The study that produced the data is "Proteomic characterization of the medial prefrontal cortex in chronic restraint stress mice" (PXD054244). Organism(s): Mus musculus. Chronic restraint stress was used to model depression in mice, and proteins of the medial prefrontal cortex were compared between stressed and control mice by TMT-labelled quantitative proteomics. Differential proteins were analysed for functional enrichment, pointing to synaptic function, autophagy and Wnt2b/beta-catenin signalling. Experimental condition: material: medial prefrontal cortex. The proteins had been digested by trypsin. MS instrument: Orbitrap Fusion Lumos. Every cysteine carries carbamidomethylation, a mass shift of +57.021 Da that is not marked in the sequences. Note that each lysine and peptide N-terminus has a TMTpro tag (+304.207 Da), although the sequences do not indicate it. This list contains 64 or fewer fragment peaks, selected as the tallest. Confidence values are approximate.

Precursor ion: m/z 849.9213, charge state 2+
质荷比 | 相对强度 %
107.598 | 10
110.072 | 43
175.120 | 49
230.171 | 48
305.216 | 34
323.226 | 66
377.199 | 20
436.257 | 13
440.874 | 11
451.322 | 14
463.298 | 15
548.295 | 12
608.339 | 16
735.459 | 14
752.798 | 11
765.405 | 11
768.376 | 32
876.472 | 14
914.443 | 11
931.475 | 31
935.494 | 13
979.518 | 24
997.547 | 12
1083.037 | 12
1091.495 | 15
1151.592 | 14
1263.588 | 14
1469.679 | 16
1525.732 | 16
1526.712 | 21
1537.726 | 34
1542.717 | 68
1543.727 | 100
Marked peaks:
175.120 → y1 +R
377.199 → y3 +AM
931.475 → y8
1091.495 → y9 +C
1263.588 → y11 +TA
436.257 → b1 +M
608.339 → b3 +TA
768.376 → b4 +C
914.443 → y8-NH3
305.216 → whole tag
First choice: MTACPSLQEAMR
Match confidence: fairly high
PTMs: only the fixed ones
Molecular formula: C63[13C]7H120N18[15N]2O22S3
Calculated monoisotopic mass: 1697.8224 Da
Mass error: +3.3 ppm
Share of listed intensity explained: 28%
Bonds covered: 5 of 11
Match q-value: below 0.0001
Species: Mus musculus
Precursor neutral mass: 1697.828 Da
Order taken from the database: T2-A3, P5-E9, A10-M11